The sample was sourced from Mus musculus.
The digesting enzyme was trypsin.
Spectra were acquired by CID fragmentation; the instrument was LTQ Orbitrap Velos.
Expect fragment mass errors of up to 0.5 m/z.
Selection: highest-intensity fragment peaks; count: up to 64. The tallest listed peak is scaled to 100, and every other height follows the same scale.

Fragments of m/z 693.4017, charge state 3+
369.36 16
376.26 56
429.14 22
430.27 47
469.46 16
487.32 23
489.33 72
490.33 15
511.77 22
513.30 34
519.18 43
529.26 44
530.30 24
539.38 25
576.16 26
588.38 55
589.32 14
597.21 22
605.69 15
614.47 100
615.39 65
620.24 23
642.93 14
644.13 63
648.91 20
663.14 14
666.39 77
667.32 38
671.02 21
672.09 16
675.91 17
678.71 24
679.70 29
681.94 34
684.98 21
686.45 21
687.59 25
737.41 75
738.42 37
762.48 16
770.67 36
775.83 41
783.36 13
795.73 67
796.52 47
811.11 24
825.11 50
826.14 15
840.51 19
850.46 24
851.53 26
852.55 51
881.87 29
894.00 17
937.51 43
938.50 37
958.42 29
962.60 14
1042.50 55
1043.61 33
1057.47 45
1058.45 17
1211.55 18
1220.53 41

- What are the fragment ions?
  369.36 y7^2+ | 430.27 y4 | 469.46 y9^2+ | 513.30 b3 | 519.18 y10^2+ | 529.26 y5 | 576.16 y11^2+ | 614.47 b4 | 620.24 y12^2+ | 666.39 y6 | 667.32 y6 M+1 | 687.59 parent-18^3+ | 737.41 y7 | 738.42 y7 M+1 | 775.83 b13^2+ | 783.36 y15^2+ | 825.11 b14^2+ | 840.51 b6 | 850.46 y8 | 937.51 y9 | 1042.50 b8 | 1043.61 b8 M+1

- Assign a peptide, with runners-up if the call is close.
  [+229.1629]-GLLTPESDVSIAHVLAAR (confident)

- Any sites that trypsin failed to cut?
  It has none.

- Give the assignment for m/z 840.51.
  The peak at m/z 840.51 is b6: the first 6 residues (GLLTPE), charge 1+.

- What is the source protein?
  Family with sequence similarity 98, member C (Fam98c, E9PYD1), residues 256 to 273.